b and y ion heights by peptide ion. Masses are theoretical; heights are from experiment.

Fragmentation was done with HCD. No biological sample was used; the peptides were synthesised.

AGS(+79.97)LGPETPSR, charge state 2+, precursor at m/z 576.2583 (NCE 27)
129.066 10 b2
175.119 30 y1
262.151 10 y2
296.064 80 b3
343.677 280 y6(2+)
359.204 280 y3
372.188 80 y7(2+)
428.730 10 y8(2+)
460.251 200 y4
466.170 10 b5
589.294 30 y5
686.347 719 y6
743.368 999 y7
856.452 100 y8
890.366 20 b9

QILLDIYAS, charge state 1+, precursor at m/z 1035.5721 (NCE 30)
242.150 949 b2
355.234 999 b3
468.318 230 b4
583.345 939 b5

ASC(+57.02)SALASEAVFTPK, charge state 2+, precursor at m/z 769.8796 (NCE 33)
147.113 130 y1
159.076 120 b2
244.166 599 y2
319.107 310 b3
345.213 490 y3
396.219 30 y7(2+)
406.139 130 b4
477.176 190 b5
492.282 230 y4
590.260 110 b6
591.350 120 y5
661.297 50 b7
662.387 170 y6
748.329 10 b8
791.430 160 y7
877.372 20 b9
878.462 709 y8
948.409 30 b10
949.499 999 y9
1062.583 609 y10
1133.620 280 y11
1220.652 290 y12
1380.683 20 y13

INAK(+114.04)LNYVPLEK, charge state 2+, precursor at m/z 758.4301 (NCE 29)
147.113 50 y1
228.134 160 b2
276.155 100 y2
299.171 70 b3
389.239 40 y3
486.292 999 y4
541.309 120 b4
585.361 110 y5
609.348 60 y9(2+)
644.867 140 y10(2+)
654.393 60 b5
701.888 90 y11(2+)
748.424 80 y6
768.436 20 b6
862.467 260 y7
931.500 40 b7
975.551 340 y8
1030.568 120 b8
1217.689 70 y9
1288.726 70 y10
1402.769 10 y11

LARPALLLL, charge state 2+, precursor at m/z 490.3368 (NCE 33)
132.102 150 y1
245.186 180 y2
311.705 20 b6(2+)
341.230 60 b3
368.247 50 b7(2+)
509.319 50 b5
622.404 500 b6
735.488 999 b7
848.572 180 b8

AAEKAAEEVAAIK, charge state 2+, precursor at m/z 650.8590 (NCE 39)
143.081 759 b2
147.113 999 y1
260.197 569 y2
272.124 320 b3
331.234 480 y3
400.219 270 b4
400.693 150 b8(2+)
402.271 519 y4
450.227 120 b9(2+)
471.256 450 b5
485.746 20 b10(2+)
501.340 210 y5
515.301 240 y10(2+)
542.293 210 b6
579.822 30 y11(2+)
615.340 40 y12(2+)
630.382 160 y6
671.336 130 b7
759.425 160 y7
800.378 490 b8
830.462 430 y8
899.447 220 b9
901.499 589 y9
970.484 120 b10
1029.594 120 y10
1041.521 90 b11
1158.636 40 y11

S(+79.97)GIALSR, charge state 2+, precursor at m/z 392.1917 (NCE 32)
175.119 110 y1
262.151 80 y2
338.111 60 b3
375.235 190 y3
446.272 999 y4
559.356 40 y5
616.378 70 y6

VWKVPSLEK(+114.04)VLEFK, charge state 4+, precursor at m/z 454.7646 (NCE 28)
147.113 220 y1
268.658 60 y4(2+)
286.155 320 b2
294.181 739 y2
349.205 50 b6(2+)
394.561 90 b9(3+)
414.250 260 b3
423.224 440 y3
439.261 130 y6(2+)
470.269 50 b8(2+)
503.782 100 y7(2+)
508.292 40 b12(3+)
510.968 100 y12(3+)
513.318 190 b4
536.308 999 y4
560.324 110 y8(2+)
572.994 490 y13(3+)
591.338 140 b9(2+)
603.840 50 y9(2+)
635.376 400 y5
640.872 60 b10(2+)
652.366 460 y10(2+)
697.403 60 b6
701.901 240 y11(2+)
765.948 70 y12(2+)
810.487 50 b7
877.514 130 y6
1006.557 70 y7